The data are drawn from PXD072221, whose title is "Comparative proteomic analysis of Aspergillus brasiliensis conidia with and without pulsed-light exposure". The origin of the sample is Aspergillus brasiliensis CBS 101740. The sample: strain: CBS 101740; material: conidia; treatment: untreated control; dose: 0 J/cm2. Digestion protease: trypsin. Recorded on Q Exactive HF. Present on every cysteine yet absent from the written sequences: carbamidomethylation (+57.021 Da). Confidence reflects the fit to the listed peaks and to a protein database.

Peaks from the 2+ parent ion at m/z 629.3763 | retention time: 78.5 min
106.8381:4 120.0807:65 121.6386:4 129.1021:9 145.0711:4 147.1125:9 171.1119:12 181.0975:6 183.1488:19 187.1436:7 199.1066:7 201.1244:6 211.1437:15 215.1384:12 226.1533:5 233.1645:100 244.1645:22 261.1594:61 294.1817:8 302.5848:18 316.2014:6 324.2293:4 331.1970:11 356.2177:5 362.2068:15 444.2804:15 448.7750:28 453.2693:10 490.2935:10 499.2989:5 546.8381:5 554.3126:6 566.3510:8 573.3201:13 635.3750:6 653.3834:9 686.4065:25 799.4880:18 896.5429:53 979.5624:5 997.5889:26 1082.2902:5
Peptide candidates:
#1 FLTPLLELSPK [very high]
Modifications: none; Monoisotopic mass: 1256.7380 Da; Share of listed intensity explained: 90%; Backbone bonds with an ion: 9 of 10; Order not shown by the fragments: F1-L2
Matched peaks: 120.0807 imm(F); 129.1021 y_1-H2O; 147.1125 y_1; 171.1119 int(TP-CO); 181.0975 int(TP-H2O); 183.1488 int(PL-CO); 187.1436 int(LT-CO); 199.1066 int(TP); 201.1244 int(LS); 211.1437 int(PL); 215.1384 int(LT); 226.1533 y_2-H2O; 233.1645 a_2; 244.1645 y_2; 261.1594 b_2; 324.2293 int(PLL); 331.1970 y_3; 356.2177 int(LLE); 362.2068 b_3; 444.2804 y_4; 448.7750 y_8++; 453.2693 int(PLLE); 490.2935 y_9-H2O++; 499.2989 y_9++; 546.8381 y_10-H2O++; 566.3510 int(PLLEL); 573.3201 y_5; 653.3834 int(PLLELS); 686.4065 y_6; 799.4880 y_7; 896.5429 y_8; 997.5889 y_9